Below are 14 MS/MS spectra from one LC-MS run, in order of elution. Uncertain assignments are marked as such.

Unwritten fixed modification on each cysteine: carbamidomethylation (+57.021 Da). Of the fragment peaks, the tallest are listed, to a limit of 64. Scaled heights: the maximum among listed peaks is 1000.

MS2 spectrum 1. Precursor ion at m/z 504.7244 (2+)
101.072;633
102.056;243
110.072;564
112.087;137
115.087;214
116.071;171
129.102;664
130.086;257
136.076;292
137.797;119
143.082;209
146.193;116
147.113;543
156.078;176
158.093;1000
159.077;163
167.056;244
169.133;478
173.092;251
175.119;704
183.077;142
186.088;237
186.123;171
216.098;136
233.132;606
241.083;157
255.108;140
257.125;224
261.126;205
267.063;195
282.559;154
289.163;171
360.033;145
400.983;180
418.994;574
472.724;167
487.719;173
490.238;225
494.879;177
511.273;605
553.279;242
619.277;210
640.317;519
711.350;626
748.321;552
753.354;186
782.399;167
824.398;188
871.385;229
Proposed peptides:
  M[Oxidation]LEENSNR (confidence 0.85)
Peak identities: 102.06 [immonium E] | 112.09 [immonium R-NH3] | 158.09 [y1-NH3] | 175.12 [y1] | 233.13 [a2] | 261.13 [b2] | 289.16 [y2] | 472.72 [p-CH4SO^2] | 490.24 [y4] | 619.28 [y5] | 748.32 [y6]

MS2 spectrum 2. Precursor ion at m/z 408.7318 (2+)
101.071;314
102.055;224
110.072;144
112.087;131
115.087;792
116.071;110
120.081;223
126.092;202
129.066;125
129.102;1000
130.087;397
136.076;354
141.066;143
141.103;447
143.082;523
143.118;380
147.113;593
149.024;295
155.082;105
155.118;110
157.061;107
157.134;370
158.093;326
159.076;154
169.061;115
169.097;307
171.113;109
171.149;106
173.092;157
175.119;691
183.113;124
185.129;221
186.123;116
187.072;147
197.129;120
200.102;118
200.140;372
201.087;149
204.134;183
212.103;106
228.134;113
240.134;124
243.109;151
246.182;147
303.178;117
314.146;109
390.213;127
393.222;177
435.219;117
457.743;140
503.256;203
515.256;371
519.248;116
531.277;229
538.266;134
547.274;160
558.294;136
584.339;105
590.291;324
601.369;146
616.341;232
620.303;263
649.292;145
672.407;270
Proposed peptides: none found

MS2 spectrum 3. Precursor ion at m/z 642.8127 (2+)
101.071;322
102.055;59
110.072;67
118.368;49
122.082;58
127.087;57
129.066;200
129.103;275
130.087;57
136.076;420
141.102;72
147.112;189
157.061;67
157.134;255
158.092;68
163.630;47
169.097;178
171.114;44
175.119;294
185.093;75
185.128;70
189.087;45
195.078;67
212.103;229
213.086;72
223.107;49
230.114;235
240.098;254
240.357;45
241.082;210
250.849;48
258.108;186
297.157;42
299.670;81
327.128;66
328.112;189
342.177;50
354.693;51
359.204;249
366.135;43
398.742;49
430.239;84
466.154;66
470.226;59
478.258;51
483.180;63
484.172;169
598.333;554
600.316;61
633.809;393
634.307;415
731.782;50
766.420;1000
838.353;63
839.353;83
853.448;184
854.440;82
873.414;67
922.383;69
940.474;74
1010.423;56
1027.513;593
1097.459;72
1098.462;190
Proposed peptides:
  QESSSPAPAAPSR (confidence 0.99)
Peak identities: 101.07 [a1] | 102.06 [immonium E] | 141.10 [internal PA-CO] | 158.09 [y1-NH3] | 169.10 [internal PA] | 175.12 [y1] | 185.09 [internal SP] | 230.11 [a2] | 240.10 [b2-H2O] | 241.08 [b2-NH3] | 258.11 [b2] | 299.67 [y6^2] | 327.13 [b3-H2O] | 328.11 [b3-NH3] | 342.18 [y3-NH3] | 359.20 [y3] | 430.24 [y4] | 598.33 [y6] | 633.81 [p-H2O^2] | 634.31 [p-NH3^2] | 766.42 [y8] | 838.35 [b9-NH3] | 853.45 [y9] | 940.47 [y10] | 1027.51 [y11]

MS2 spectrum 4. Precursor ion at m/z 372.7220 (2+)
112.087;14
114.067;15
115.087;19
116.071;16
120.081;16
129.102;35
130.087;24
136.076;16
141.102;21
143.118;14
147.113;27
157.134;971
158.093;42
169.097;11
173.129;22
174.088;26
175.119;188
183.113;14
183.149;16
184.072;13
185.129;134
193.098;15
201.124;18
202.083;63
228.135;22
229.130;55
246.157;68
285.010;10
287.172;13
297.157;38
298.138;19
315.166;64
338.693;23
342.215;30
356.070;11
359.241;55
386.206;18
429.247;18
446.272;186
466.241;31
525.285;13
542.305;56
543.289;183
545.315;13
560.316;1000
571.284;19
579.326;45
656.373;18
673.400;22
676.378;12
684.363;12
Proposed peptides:
  AINSLAR (confidence 0.98)
Peak identities: 112.09 [immonium R-NH3] | 157.13 [a2] | 158.09 [y1-NH3] | 173.13 [internal SL-CO] | 174.09 [internal NS-CO] | 175.12 [y1] | 183.11 [internal SL-H2O] | 184.07 [internal NS-H2O] | 185.13 [b2] | 201.12 [internal SL] | 202.08 [internal NS] | 228.14 [internal IN] | 229.13 [y2-NH3] | 246.16 [y2] | 297.16 [internal INS-H2O] | 315.17 [internal INS] | 342.22 [y3-NH3] | 359.24 [y3] | 386.21 [b4] | 429.25 [y4-NH3] | 446.27 [y4] | 542.31 [y5-H2O] | 543.29 [y5-NH3] | 560.32 [y5] | 656.37 [y6-NH3] | 673.40 [y6]

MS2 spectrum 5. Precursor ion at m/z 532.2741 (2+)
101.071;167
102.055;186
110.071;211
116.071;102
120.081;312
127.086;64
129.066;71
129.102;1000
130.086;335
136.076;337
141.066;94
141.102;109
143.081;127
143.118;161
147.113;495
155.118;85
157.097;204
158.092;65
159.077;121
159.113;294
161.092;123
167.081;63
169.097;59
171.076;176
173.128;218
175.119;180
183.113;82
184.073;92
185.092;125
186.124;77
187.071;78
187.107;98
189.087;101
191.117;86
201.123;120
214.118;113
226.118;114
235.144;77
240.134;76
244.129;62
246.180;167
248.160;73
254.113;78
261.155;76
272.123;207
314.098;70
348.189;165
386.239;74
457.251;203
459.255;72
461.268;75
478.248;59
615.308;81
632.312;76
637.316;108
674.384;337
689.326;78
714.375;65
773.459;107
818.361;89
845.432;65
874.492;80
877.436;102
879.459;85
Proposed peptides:
  SVYVDNPAAK (confidence 0.90)
Peak identities: 129.10 [y1-H2O] | 130.09 [y1-NH3] | 136.08 [immonium Y] | 147.11 [y1] | 159.11 [a2] | 169.10 [b2-H2O] | 187.11 [b2] | 201.12 [y2-NH3] | 240.13 [internal PAA] | 386.24 [y4] | 615.31 [y6] | 714.38 [y7] | 877.44 [y8]

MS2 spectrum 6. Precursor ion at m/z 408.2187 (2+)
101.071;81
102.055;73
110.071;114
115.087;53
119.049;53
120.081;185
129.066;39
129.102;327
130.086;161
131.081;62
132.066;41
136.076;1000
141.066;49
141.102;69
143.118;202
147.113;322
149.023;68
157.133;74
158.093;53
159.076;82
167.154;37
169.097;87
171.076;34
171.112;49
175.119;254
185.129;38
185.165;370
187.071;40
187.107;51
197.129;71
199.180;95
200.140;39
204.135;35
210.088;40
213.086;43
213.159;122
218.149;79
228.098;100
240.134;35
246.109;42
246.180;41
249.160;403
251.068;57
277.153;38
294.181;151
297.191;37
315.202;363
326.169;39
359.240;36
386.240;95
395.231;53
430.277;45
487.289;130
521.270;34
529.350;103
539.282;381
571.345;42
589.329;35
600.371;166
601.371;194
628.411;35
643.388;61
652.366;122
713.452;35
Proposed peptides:
  YIGSTFK (confidence 0.80)
Peak identities: 120.08 [immonium F] | 129.10 [y1-H2O] | 130.09 [y1-NH3] | 136.08 [immonium Y] | 147.11 [y1] | 228.10 [internal GST-H2O] | 246.11 [internal GST] | 249.16 [a2] | 277.15 [b2] | 294.18 [y2] | 395.23 [y3] | 521.27 [y5-H2O] | 539.28 [y5] | 652.37 [y6]

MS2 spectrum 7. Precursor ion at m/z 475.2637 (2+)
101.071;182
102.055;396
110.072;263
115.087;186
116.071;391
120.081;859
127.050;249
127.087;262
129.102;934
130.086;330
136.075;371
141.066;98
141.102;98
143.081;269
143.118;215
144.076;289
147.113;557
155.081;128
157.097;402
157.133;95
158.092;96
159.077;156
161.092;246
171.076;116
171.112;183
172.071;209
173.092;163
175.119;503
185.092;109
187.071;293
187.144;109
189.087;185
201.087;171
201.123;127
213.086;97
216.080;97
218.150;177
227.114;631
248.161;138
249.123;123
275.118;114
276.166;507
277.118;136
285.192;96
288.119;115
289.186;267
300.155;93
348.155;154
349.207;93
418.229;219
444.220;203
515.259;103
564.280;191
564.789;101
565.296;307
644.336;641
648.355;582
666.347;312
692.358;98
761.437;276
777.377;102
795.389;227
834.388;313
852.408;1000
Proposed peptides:
  STIGELTTK (confidence 0.80)
Peak identities: 102.06 [immonium E] | 129.10 [y1-H2O] | 130.09 [y1-NH3] | 147.11 [y1] | 161.09 [a2] | 171.08 [b2-H2O] | 189.09 [b2] | 248.16 [y2] | 349.21 [y3] | 648.36 [y6] | 761.44 [y7]
Probably mixed in: VGETFEAAK/2 at m/z 476.24, with 157.10 [b2] | 218.15 [y2] | 289.19 [y3] | 418.23 [y4] | 565.30 [y5] | 666.35 [y6] | 795.39 [y7] | 852.41 [y8]

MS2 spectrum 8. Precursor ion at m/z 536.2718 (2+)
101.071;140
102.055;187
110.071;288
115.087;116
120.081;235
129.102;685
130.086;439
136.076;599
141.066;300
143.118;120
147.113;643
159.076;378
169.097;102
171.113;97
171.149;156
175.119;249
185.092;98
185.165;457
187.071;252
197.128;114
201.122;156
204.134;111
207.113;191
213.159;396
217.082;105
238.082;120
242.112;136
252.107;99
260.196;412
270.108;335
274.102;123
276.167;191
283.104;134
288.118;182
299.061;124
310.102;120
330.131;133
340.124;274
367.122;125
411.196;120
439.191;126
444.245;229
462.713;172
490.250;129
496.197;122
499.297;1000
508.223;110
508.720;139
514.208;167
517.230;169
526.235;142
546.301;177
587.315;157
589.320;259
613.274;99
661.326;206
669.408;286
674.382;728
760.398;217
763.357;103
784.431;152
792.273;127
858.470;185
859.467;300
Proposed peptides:
  DATDGLPVAGR (confidence 0.55)
Peak identities: 159.08 [a2] | 175.12 [y1] | 187.07 [b2] | 270.11 [b3-H2O] | 288.12 [b3] | 499.30 [y5] | 669.41 [y7] | 784.43 [y8]

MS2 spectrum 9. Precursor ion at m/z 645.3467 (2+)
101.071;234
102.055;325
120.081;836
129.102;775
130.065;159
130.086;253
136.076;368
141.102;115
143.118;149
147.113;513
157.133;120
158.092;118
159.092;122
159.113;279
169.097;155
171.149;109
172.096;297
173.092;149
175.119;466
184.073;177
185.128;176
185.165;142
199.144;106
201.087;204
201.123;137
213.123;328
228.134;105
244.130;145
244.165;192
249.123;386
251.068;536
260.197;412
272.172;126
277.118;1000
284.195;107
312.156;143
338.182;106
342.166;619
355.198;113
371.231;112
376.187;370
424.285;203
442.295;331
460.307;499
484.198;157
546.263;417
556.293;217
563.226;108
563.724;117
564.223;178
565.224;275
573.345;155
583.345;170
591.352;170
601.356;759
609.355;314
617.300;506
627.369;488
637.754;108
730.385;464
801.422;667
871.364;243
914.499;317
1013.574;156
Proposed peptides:
  FEVIALAGGQER (confidence 0.99)
Peak identities: 101.07 [immonium Q] | 102.06 [immonium E] | 120.08 [immonium F] | 158.09 [y1-NH3] | 175.12 [y1] | 249.12 [a2] | 277.12 [b2] | 284.20 [internal VIA] | 376.19 [b3] | 546.26 [y5] | 617.30 [y6] | 730.39 [y7] | 801.42 [y8] | 914.50 [y9] | 1013.57 [y10]

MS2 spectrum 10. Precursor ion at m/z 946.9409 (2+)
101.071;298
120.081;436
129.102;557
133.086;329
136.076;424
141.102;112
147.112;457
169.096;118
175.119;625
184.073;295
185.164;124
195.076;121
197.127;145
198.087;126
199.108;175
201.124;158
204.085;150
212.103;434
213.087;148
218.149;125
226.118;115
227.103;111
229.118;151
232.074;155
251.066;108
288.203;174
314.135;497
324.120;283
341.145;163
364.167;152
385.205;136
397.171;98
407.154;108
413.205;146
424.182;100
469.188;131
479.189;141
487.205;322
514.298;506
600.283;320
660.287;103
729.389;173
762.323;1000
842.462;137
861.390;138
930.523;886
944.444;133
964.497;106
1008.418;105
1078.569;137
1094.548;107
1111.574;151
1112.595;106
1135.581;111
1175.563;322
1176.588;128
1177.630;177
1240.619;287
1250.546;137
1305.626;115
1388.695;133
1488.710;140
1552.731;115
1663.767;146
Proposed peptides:
  NPETFEWM[Oxidation]LNTPELR (confidence 0.70)
Peak identities: 120.08 [immonium F] | 175.12 [y1] | 195.08 [b2-NH3] | 212.10 [b2] | 288.20 [y2] | 324.12 [b3-NH3] | 341.15 [b3] | 424.18 [b4-H2O] | 514.30 [y4] | 729.39 [y6] | 842.46 [y7] | 1552.73 [y12] | 1663.77 [y13-H2O]

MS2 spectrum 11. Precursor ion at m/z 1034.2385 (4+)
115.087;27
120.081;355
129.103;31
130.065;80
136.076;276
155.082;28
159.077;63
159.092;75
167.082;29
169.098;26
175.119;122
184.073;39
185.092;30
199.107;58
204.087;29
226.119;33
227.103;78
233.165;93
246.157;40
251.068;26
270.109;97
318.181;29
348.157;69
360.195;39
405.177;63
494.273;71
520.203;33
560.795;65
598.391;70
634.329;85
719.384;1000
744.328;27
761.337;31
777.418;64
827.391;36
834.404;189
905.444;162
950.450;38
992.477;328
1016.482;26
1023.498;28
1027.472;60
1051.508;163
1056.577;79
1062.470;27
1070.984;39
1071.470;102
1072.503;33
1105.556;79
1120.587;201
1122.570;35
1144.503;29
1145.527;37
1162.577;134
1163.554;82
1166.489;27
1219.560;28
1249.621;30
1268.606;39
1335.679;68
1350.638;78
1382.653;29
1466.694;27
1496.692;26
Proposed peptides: no reliable match

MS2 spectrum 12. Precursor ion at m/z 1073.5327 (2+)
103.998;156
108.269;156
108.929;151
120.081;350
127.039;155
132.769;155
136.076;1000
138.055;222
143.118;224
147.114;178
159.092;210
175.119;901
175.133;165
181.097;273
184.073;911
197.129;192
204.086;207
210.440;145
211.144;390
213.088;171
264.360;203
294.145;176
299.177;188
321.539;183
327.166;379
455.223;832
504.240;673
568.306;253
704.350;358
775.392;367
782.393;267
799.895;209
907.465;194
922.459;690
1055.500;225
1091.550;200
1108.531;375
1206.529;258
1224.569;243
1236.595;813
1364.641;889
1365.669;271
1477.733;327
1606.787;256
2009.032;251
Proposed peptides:
  [Acetyl]-ATPTQQLQQWFASIDVDR (confidence 0.99)
Peak identities: 120.08 [immonium F] | 159.09 [immonium W] | 175.12 [y1] | 294.15 [b3-H2O] | 327.17 [internal PTQ] | 455.22 [internal PTQQ] | 504.24 [y4] | 568.31 [internal PTQQL] | 704.35 [y6] | 775.39 [y7] | 782.39 [b7] | 922.46 [y8] | 1108.53 [y9] | 1236.60 [y10] | 1364.64 [y11] | 1477.73 [y12]

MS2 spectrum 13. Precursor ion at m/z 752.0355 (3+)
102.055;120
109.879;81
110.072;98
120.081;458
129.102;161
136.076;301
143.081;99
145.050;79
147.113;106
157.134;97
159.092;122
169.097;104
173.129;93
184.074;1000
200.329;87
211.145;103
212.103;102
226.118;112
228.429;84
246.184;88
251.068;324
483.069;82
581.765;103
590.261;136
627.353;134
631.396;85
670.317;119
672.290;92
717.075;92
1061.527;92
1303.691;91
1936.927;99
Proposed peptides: no peptide assigned

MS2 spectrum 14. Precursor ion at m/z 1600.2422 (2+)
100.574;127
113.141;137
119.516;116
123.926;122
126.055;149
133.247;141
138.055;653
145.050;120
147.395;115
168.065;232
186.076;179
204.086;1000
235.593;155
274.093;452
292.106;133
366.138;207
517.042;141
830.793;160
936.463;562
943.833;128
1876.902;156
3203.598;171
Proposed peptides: no confident match

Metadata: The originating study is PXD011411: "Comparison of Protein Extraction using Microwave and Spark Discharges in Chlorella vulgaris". Species of origin: Chlorella vulgaris. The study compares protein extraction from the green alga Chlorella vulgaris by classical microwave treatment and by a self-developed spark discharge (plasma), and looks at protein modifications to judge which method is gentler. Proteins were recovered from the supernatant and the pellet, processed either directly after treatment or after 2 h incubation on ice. Pellets bead-homogenised in TRIS/NaCl/TCEP buffer with CHAPS rinse; acetone precipitation, TCEP reduction, iodoacetamide alkylation, trypsin digestion, C18 stage-tip desalting; nano-LC reversed-phase C18 245 min gradient on Q Exactive, DDA Top10 HCD, label-free. Recorded for this sample: material: whole cells; treatment: spark discharge; extract: pellet; time: directly processed. The peptides come from proteins digested with trypsin. Recorded with HCD fragmentation (instrument: Q Exactive).